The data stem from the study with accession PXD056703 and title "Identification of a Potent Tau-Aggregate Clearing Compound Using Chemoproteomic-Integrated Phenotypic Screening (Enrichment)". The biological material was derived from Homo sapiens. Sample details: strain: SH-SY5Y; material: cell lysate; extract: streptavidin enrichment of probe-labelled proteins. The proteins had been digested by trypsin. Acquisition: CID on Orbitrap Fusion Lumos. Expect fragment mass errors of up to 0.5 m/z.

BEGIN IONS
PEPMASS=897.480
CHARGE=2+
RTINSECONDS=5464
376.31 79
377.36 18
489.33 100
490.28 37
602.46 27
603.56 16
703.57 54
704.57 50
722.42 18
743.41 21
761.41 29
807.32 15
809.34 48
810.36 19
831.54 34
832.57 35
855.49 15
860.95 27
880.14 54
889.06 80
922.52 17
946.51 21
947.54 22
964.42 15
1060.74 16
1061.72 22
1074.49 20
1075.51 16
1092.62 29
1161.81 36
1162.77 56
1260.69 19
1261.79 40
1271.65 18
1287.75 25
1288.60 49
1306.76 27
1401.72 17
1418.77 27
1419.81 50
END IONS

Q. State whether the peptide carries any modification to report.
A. Yes, the peptide is modified: oxidation on M5 and a TMT 6/10/11-plex tag on K15.

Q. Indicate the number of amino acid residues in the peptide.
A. The peptide is 15 residues long.

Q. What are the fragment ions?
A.
y1	376.31
y1 M+1	377.36
y2	489.33
y2 M+1	490.28
y3	602.46
y4	703.57
y12^2	761.41
y6	831.54
y7	946.51
y8	1060.74
b11-NH3	1074.49
b11-NH3 M+1	1075.51
y9	1161.81
y10	1260.69
b13-H2O	1287.75
b13-NH3	1288.60
b14-NH3	1401.72
b14	1418.77

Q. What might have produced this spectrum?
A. DASLM(+15.99)VTNDGATILK(+229.16), secure, 99%

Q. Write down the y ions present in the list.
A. y1, y2, y3, y4, y6, y7, y8, y9, y10 and y12.

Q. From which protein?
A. T-complex protein 1 subunit beta (CCT2, P78371), residues 58 to 72.

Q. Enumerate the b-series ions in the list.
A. b14.